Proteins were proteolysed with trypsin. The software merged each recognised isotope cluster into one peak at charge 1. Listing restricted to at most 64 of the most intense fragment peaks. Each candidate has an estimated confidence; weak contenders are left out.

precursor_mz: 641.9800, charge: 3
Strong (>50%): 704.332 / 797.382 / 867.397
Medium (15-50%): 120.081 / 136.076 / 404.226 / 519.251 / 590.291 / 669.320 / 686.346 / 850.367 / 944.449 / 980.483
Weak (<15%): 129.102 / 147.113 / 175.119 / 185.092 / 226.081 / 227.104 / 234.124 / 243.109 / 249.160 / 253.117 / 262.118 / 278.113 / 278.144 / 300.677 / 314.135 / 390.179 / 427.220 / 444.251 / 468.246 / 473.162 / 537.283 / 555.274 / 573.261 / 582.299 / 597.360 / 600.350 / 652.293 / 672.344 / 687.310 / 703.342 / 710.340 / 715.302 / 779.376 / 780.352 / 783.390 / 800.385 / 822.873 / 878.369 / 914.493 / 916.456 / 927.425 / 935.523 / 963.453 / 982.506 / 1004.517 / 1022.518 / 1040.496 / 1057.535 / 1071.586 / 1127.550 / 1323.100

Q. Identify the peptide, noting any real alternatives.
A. SPELQNQFLYNADTQR (prob. 99%)

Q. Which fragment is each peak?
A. F immonium at 120.081 | Y immonium at 136.076 | y1 at 175.119 | b2 at 185.092 | int PE at 227.104 | int QN at 243.109 | int YN at 278.113 | b3 at 314.135 | int NQF at 390.179 | y3 at 404.226 | b4 at 427.220 | int PELQ at 468.246 | y4 at 519.251 | b5 at 555.274 | y5-NH3 at 573.261 | y5 at 590.291 | b6-NH3 at 652.293 | b6 at 669.320 | y6-NH3 at 687.310 | y6 at 704.332 | b7-H2O at 779.376 | b7-NH3 at 780.352 | b7 at 797.382 | y7-NH3 at 850.367 | y7 at 867.397 | a8 at 916.456 | b8-NH3 at 927.425 | b8 at 944.449 | y8-NH3 at 963.453 | y8 at 980.483 | b9-NH3 at 1040.496 | b9 at 1057.535 | y9 at 1127.550

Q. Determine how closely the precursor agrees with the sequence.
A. Since the calculated m/z is 641.9780, the error works out to +3.1 ppm.

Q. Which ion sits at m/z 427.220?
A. Identity of m/z 427.220: b4 - the first 4 residues (SPEL), charge 1+.